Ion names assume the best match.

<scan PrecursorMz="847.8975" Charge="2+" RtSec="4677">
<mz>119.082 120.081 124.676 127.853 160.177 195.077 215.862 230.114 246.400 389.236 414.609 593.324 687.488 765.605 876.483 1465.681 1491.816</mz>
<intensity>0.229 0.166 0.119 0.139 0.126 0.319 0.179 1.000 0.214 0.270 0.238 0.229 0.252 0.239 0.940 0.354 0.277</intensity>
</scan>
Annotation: 593.324 y5, 876.483 y8, 1465.681 y13, 230.114 b2, 120.081 immonium F
ID: TQEETDDPSVIGEFK
Assignment confidence: 60%
Not ruled out: nothing close
Observed mass: 1693.780 Da

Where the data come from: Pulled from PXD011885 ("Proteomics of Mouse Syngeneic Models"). Species sampled: Mus musculus. Protease: trypsin. Instrument: Q Exactive (fragmentation by HCD).